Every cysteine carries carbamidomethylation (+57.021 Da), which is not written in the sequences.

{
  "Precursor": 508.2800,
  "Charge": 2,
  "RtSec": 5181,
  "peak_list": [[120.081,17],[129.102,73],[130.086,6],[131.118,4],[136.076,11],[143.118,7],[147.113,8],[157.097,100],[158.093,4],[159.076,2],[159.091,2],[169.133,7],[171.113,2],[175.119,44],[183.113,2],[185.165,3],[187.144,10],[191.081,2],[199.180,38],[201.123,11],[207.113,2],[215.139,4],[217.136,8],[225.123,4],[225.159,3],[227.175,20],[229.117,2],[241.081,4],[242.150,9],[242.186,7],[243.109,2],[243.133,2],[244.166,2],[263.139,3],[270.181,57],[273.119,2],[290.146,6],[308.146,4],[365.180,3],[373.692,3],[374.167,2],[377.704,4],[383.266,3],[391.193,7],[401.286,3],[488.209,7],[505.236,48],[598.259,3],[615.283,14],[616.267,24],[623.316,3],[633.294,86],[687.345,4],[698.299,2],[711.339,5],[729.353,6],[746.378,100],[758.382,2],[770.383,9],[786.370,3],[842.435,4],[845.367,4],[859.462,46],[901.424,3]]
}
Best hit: (carb)-LLLQNTDR, 0.90
Modifications: carbamylation on the N-terminus
Monoisotopic mass: 1014.5458 Da
Precursor error: -0.4 ppm
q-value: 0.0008
Protein: Inter-alpha-trypsin inhibitor heavy chain H4 (ITIH4, Q3T052)
Measured neutral mass: 1014.545 Da
Order taken from the database: none
Annotated peaks: 129.102 (a1), 157.097 (b1), 158.093 (y1-17), 175.119 (y1), 199.180 (internal LL-28), 227.175 (internal LL), 242.150 (internal LQ), 242.186 (a2), 243.109 (internal QN), 270.181 (b2), 273.119 (y2-17), 290.146 (y2), 308.146 (y5-18(2+)), 365.180 (y6-17(2+)), 373.692 (y6(2+)), 374.167 (y3-17), 383.266 (b3), 391.193 (y3), 488.209 (y4-17), 505.236 (y4), 615.283 (y5-18), 616.267 (y5-17), 633.294 (y5), 729.353 (y6-17), 746.378 (y6), 842.435 (y7-17), 859.462 (y7)

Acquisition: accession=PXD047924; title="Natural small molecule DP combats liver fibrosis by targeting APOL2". Sample organism: Homo sapiens. Sample conditions: strain: LX-2; material: hepatic stellate cells (live-cell labeling); comparison: 20 µM DP-PT probe versus 20 µM DP-PT probe plus 100 µM DP. Digest: trypsin. Instrument: Q Exactive, HCD.